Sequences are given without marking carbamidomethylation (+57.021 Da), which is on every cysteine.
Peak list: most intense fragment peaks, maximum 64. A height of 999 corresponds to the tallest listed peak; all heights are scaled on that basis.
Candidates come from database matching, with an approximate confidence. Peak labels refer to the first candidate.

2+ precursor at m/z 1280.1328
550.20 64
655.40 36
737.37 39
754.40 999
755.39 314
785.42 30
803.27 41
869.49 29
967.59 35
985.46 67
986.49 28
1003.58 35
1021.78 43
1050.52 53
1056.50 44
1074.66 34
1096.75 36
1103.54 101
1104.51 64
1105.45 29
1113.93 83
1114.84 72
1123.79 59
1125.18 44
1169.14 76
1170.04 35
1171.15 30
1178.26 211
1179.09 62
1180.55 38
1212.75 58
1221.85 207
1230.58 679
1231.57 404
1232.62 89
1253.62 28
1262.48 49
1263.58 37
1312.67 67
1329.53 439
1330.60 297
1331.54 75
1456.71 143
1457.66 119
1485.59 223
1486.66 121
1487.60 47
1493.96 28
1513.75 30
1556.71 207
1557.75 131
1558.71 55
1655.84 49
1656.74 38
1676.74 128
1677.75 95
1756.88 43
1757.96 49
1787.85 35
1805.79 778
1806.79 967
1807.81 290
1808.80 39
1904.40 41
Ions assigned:
754.40,y7
1103.54,y10 +GYE
1329.53,y12 +PE
1485.59,y13 +R
1556.71,y14 +A
1655.84,y15 +V
1756.88,y16 +T
803.27,b8
1003.58,b10 +TV
1230.58,b12 +AR
1456.71,b14 +PE
1513.75,b15 +G
1676.74,b16 +Y
1805.79,b17 +E
1113.93,b21^2
1178.26,b22^2 +Q
1221.85,b23^2 +S
737.37,y7-17
785.42,b8-18
985.46,b10-18
1056.50,b11-18
1787.85,b17-18
755.39,y7 M+1
986.49,b10-18 M+1
1104.51,y10 M+1
1231.57,b12 M+1
1330.60,y12 M+1
1457.66,b14 M+1
1486.66,y13 M+1
1557.75,y14 M+1
1656.74,y15 M+1
1677.75,b16 M+1
1757.96,y16 M+1
1806.79,b17 M+1
Putative IDs:
1) TVITDSGETVARPEGYEPPVQQSV | 99%
Formula: C110H175N29O41 | Error: +0.4 ppm | Matched intensity: 81% | Observed mass: 2558.251 Da

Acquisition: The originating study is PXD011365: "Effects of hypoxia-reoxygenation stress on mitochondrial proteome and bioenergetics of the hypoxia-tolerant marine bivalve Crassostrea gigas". Source species: Magallana gigas. Experimental condition: material: gill mitochondria; extract: phosphoprotein-enriched mitochondrial proteins. Digest: trypsin. Fragment m/z values are accurate only to about 0.5.